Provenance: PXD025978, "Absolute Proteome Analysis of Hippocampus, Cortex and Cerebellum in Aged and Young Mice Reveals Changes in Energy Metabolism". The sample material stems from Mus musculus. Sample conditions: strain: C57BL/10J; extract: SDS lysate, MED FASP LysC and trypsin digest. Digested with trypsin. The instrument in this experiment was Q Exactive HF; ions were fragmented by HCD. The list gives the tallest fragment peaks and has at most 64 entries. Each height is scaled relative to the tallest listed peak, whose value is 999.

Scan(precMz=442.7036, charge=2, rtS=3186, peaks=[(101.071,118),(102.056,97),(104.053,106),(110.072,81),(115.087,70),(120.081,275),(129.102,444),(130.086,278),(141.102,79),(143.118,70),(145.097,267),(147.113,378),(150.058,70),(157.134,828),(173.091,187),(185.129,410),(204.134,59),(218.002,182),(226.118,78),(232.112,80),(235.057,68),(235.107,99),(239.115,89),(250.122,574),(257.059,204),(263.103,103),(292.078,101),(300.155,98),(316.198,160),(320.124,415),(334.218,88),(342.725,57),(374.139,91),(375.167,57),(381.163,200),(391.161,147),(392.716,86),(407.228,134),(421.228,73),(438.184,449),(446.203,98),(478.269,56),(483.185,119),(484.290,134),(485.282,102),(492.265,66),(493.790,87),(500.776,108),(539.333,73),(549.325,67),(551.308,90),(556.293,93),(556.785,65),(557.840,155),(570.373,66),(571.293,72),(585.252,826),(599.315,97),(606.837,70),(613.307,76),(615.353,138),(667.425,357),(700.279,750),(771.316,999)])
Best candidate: IADFGMCK
Confidence in the match: toss-up, 50%
Close rivals: LADFGMCK [toss-up, 50%]
Peak labels, taking the likeliest candidate:
147.11,y(1)
250.12,y(2)
381.16,y(3)
438.18,y(4)
585.25,y(5)
700.28,y(6)
771.32,y(7)
185.13,b(2)
300.16,b(3)
129.10,y(1)-H2O
130.09,y(1)-NH3
232.11,y(2)-H2O
157.13,a(2)
235.06,internal MC
235.11,internal DF-CO
263.10,internal DF
292.08,internal GMC
320.12,internal DFG
391.16,internal ADFG
104.05,immonium M
120.08,immonium F